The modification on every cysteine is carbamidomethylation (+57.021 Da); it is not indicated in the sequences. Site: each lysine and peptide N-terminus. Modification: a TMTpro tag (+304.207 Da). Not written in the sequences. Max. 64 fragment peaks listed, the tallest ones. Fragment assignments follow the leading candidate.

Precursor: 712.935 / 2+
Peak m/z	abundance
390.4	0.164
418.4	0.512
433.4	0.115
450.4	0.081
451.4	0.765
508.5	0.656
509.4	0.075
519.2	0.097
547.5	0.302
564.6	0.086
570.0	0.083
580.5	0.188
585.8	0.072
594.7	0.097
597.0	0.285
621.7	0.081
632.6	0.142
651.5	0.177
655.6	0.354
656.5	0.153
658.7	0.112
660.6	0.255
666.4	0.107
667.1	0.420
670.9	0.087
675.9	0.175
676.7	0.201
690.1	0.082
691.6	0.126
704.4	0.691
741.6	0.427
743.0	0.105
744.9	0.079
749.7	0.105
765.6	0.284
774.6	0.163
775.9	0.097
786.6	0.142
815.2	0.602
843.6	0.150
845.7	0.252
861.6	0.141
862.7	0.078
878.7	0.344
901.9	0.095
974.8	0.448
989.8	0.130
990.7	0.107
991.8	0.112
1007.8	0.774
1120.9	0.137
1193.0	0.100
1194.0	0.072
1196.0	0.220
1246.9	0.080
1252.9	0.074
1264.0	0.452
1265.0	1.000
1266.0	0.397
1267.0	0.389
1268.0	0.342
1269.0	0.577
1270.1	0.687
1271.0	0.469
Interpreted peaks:
- y(6), 1007.8
- y(1), 451.4
- precursor-H2O^2, 704.4
- b(1), 418.4
- b(6), 974.8
- y(5), 878.7
- b(2), 547.5
- y(4), 765.6
- b(3), 660.6
- b(5), 845.7
- y(2), 580.5
- y(3), 651.5
- a(1), 390.4
- b(4), 774.6
- a(3), 632.6
- y(5)-NH3, 861.6
- y(1)-H2O, 433.4
- y(5)-NH3+i, 862.7
Proposed sequence: IELNAEK (95%)
Intensity explained: 35%
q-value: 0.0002
Stretches of unproven order: none

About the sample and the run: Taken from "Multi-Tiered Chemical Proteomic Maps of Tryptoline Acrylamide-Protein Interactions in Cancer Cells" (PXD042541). Derived from Homo sapiens. Conditions of this sample: strain: Ramos; material: cells. Protease for the digest: trypsin. Fragmentation type: CID. Expect fragment mass errors of up to 0.5 m/z.